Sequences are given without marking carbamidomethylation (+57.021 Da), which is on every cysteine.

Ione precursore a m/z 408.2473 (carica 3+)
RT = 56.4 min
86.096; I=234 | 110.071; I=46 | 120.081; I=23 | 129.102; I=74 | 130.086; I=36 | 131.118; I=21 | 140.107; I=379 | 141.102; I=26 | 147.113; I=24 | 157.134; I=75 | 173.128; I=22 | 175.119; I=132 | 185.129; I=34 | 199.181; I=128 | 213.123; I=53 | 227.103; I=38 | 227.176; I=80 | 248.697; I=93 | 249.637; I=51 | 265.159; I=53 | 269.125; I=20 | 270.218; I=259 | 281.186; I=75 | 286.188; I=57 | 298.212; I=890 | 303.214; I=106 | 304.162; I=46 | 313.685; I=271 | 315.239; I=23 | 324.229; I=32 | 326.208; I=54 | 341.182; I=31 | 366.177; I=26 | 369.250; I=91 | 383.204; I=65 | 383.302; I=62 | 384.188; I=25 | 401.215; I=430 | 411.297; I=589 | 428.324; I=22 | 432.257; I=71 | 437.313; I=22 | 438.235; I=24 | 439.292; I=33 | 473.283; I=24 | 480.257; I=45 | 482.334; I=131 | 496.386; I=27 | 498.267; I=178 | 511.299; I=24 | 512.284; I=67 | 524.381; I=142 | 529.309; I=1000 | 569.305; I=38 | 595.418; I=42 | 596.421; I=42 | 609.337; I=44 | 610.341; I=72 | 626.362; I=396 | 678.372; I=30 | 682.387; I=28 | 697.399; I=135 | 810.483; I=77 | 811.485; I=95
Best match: QALRKKPPER [0.40] or TTLLK(+56.03)HIANR [0.10]
Another sequence also explains some of the peaks.
Measured neutral mass: 1221.720 Da
Fragment ions, assuming the first: 86.096: immonium L/I | 175.119: y1 | 249.637: y4^2 | 304.162: y2 | 313.685: y5^2 | 383.204: y3-H2O | 384.188: y3-NH3 | 401.215: y3 | 480.257: y4-H2O | 498.267: y4 | 609.337: y5-NH3 | 626.362: y5

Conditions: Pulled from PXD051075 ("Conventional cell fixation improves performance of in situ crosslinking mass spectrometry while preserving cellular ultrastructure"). The study covers Escherichia coli and Homo sapiens. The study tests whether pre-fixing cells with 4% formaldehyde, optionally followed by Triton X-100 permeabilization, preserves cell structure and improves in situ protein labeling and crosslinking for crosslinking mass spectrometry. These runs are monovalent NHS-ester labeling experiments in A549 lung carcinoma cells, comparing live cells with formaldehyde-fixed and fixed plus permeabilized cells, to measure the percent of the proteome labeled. The sample: strain: A549; material: cells; treatment: no fixation; dose: 1 mM labeling reagent; time: 30 min labeling; medium: Ham's F-12K with 10% FBS. The enzyme used for digestion was trypsin. The fragmentation method was HCD, and the measurements were made on Orbitrap Eclipse.